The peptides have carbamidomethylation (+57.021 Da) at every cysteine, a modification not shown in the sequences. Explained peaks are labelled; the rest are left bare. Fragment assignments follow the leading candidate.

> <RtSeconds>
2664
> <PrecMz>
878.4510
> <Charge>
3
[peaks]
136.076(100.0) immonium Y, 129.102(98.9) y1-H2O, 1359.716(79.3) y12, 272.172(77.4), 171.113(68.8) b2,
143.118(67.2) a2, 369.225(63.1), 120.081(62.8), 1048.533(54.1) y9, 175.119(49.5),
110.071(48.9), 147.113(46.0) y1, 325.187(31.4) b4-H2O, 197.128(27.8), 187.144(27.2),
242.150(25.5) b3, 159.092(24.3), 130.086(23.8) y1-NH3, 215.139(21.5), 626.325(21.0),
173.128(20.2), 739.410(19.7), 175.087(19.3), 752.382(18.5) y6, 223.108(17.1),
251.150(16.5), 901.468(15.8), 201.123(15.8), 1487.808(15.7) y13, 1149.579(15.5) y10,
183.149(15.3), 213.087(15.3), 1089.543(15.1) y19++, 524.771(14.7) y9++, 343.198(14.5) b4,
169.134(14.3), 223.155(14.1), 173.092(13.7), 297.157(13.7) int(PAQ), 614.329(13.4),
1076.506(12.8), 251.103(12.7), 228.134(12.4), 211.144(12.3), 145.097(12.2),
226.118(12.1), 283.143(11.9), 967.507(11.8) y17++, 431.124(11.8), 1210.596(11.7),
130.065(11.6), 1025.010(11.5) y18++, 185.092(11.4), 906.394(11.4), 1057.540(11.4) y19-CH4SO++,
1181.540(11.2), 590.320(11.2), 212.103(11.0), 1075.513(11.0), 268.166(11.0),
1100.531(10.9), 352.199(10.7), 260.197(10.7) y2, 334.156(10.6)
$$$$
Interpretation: GLATLEDGM(ox)EIKPLTPAQYEEALK (prob. 99%)
Precursor error: +0.2 ppm | Matched intensity: 46% | Neutral mass: 2632.331 Da | Order taken from the database: G1-L2, G8-I11, P13-L14, P16-Q18, Y19-A22

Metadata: Taxon: Prevotella intermedia ATCC 25611 = DSM 20706. Conditions of this sample: strain: ATCC 25611; medium: brain-heart infusion and tryptic soy broth with hemin, vitamin K and cysteine; time: 24 h growth. The protease here was trypsin. Instrument of acquisition: Orbitrap Fusion Lumos.